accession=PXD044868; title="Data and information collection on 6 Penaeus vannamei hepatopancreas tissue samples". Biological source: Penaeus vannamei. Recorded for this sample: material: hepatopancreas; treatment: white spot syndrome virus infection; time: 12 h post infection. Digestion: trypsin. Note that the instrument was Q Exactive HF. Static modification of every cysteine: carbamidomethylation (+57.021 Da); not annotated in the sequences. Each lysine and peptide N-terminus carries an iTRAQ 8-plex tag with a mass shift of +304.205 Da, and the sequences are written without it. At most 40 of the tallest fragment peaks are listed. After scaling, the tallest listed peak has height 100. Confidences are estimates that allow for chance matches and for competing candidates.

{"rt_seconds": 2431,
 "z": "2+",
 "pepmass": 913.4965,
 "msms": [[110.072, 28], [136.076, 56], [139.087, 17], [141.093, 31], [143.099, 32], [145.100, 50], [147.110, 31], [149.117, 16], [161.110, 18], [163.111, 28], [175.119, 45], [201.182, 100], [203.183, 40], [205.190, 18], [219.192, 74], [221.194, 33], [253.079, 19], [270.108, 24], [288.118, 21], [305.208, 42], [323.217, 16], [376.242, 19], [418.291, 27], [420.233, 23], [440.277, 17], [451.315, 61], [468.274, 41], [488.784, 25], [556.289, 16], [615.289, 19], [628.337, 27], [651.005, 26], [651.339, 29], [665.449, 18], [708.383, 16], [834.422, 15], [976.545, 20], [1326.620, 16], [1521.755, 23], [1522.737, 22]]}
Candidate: YCFGVDDTLK (0.90)
Mods: only the fixed ones; Precursor error: +13.3 ppm; Explained intensity: 20%; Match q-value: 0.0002; Protein's organism: Penaeus vannamei
Fragment annotation: y1 at 451.315 | immonium Y at 136.076 | b1 at 468.274 | y6-H2O++ at 488.784 | y6-H2O at 976.545 | y3 at 665.449 | a1 at 440.277